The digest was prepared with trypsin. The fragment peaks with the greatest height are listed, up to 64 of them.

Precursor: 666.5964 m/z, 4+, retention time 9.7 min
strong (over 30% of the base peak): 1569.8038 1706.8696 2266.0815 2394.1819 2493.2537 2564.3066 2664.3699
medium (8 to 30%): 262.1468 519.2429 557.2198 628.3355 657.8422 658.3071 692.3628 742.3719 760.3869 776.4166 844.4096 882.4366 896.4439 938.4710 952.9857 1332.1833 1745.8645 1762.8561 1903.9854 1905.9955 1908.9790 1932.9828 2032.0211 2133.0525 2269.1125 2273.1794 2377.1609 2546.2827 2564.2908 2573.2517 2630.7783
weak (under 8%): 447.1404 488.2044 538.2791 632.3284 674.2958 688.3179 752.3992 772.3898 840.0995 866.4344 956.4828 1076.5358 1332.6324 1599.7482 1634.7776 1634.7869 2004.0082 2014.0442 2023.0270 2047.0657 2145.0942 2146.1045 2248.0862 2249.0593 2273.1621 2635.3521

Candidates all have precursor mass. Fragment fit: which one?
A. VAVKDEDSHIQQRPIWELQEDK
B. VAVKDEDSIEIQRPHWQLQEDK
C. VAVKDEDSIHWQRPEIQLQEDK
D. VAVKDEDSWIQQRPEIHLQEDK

Option C. Matches (b and y ions) = 11 for A, 13 for B, 16 for C and 10 for D.

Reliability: 0.99
Fragment annotation: 447.14 = int DEDS, 488.20 = int KDED, 519.24 = y4+, 628.34 = y10++, 632.33 = y5+, 692.36 = y11++, 742.37 = y6-H2O+, 760.39 = y6+, 844.41 = b8+, 1076.54 = b10-H2O+, 1332.18 = precursor++, 1569.80 = y12+, 1706.87 = y13+, 1903.99 = b16+, 2004.01 = y16-H2O+, 2014.04 = b17-H2O+, 2032.02 = b17+, 2133.05 = y17-H2O+, 2145.09 = b18+, 2146.10 = b18+ isotope, 2248.09 = y18-H2O+, 2249.06 = y18-NH3+, 2266.08 = y18+, 2273.16 = b19+, 2377.16 = y19-NH3+, 2394.18 = y19+, 2493.25 = y20+, 2546.28 = y21-H2O+, 2564.29 = y21+